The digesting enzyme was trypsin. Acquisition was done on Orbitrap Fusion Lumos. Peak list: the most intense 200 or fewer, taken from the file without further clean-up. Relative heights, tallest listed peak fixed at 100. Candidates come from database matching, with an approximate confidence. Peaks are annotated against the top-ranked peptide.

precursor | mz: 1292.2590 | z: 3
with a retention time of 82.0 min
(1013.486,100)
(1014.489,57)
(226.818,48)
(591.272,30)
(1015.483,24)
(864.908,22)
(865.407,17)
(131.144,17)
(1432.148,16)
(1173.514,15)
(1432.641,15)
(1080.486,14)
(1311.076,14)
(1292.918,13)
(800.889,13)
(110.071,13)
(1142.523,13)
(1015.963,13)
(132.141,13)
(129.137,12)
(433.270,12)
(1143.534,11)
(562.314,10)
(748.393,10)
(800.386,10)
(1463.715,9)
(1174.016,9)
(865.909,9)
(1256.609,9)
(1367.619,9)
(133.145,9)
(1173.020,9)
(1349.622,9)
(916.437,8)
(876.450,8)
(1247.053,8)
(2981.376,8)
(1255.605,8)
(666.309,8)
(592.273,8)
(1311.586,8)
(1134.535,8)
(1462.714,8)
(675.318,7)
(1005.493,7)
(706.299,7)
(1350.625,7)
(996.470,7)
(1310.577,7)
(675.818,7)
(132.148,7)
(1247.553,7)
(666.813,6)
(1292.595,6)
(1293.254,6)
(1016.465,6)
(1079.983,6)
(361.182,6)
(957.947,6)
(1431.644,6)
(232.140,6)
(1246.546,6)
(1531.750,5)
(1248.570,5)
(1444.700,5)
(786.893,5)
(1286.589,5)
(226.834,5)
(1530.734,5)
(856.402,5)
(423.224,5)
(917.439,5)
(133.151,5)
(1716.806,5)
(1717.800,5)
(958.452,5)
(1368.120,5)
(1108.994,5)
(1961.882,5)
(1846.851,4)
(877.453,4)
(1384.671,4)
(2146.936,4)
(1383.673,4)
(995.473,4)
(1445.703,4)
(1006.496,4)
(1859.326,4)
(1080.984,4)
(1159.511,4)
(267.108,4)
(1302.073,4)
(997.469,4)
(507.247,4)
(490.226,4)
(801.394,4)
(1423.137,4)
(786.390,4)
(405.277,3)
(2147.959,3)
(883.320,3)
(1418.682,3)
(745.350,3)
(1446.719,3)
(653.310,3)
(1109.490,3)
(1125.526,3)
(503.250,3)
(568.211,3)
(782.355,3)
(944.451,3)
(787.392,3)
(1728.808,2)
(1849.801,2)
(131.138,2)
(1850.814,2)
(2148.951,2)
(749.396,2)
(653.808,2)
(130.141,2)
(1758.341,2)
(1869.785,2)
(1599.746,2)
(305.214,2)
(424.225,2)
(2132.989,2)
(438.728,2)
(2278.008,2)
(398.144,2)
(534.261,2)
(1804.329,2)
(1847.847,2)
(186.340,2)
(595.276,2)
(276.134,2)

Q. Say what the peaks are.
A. 232.140 is y_2, 361.182 is y_3, 490.226 is y_4, 591.272 is y_5, 706.299 is y_6, 916.437 is y_8, 1013.486 is y_9, 507.247 is y_9++, 1142.523 is y_10, 1255.605 is y_11, 1383.673 is y_12, 1530.734 is y_13, 1716.806 is y_15, 2146.936 is y_18, 433.270 is b_1, 562.314 is b_2, 748.393 is b_3, 876.450 is b_4, 1005.493 is b_5, 1134.535 is b_6, 1349.622 is b_8, 1462.714 is b_9, 800.386 is b_10++, 1728.808 is b_11, 864.908 is b_11++, 957.947 is b_12++, 1079.983 is b_14++, 1173.020 is b_16++, 1246.546 is b_17++, 1310.577 is b_18++, 1431.644 is b_20++, 995.473 is y_9-H2O, 996.470 is y_9-NH3, 1444.700 is b_9-H2O, 856.402 is b_11-NH3++, 1302.073 is b_18-NH3++, 1423.137 is b_20-NH3++, 405.277 is a_1, 1286.589 is precursor-NH3+++, 267.108 is int(HE), 276.134 is int(FQ), 423.224 is int(PPLD), 568.211 is int(HEWD), 653.310 is int(PPLDTE), 110.071 is immonium H, 305.214 is cleaved tag, 129.137 is tag reporter, 130.141 is tag reporter, 131.138 is tag reporter, 131.144 is tag reporter, 132.141 is tag reporter, 132.148 is tag reporter, 133.145 is tag reporter, 133.151 is tag reporter, 424.225 is int(PPLD) isotope, 592.273 is y_5 isotope, 749.396 is b_3 isotope, 800.889 is b_10++ isotope, 801.394 is b_10++ 2nd isotope, 865.407 is b_11++ isotope, 865.909 is b_11++ 2nd isotope, 877.453 is b_4 isotope, 917.439 is y_8 isotope, 958.452 is b_12++ isotope, 997.469 is y_9-NH3 isotope, 1006.496 is b_5 isotope, 1014.489 is y_9 isotope, 1080.486 is b_14++ isotope, 1080.984 is b_14++ 2nd isotope, 1143.534 is y_10 isotope, 1173.514 is b_16++ isotope, 1174.016 is b_16++ 2nd isotope, 1247.053 is b_17++ isotope, 1247.553 is b_17++ 2nd isotope, 1256.609 is y_11 isotope, 1311.076 is b_18++ isotope, 1311.586 is b_18++ 2nd isotope, 1350.625 is b_8 isotope, 1384.671 is y_12 isotope, 1432.148 is b_20++ isotope, 1432.641 is b_20++ 2nd isotope, 1445.703 is b_9-H2O isotope, 1463.715 is b_9 isotope, 1531.750 is y_13 isotope, 1717.800 is y_15 isotope

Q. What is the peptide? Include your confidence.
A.
1. [TMTpro]-QEWQEENTLHEWDEGEFQLEPPLDTEEGR (confidence 0.99)

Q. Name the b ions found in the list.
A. b1, b2, b3, b4, b5, b6, b8, b9, b10, b11, b12, b14, b16, b17, b18 and b20.

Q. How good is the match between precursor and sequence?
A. The error is -0.4 ppm relative to the theoretical m/z of 1292.2595.

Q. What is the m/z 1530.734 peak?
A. m/z 1530.734 is due to y_13, that is, the last 13 residues (FQLEPPLDTEEGR), charge 1+.

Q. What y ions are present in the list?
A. y2, y3, y4, y5, y6, y8, y9, y10, y11, y12, y13, y15 and y18.